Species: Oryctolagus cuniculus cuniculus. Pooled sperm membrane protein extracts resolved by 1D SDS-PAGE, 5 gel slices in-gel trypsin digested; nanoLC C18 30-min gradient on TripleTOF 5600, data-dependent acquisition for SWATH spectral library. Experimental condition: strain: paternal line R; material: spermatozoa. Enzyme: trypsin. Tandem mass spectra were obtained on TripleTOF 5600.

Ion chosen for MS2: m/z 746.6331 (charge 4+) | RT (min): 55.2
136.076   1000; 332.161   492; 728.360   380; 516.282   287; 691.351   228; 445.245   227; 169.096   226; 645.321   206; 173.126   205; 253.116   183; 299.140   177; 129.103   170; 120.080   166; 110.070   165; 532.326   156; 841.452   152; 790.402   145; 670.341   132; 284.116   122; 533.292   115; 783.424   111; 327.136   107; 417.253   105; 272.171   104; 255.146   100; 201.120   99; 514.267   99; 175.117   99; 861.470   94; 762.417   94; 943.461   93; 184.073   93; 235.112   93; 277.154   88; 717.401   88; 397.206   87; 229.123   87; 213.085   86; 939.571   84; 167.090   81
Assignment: LRYEEVVAQALQFYNEGQQGQPLFR [0.90]
Mass error: +1.5 ppm | Bond coverage: 6 of 24 | Residues the ladder does not order: L1-E5, A8-Q19, G20-Q21, P22-F24
Labelled peaks: [(120.080, "F immonium"), (136.076, "Y immonium"), (175.117, "y(1)+"), (445.245, "b(7)++"), (532.326, "y(4)+"), (691.351, "b(5)+"), (717.401, "y(6)+"), (762.417, "a(6)+"), (790.402, "b(6)+")]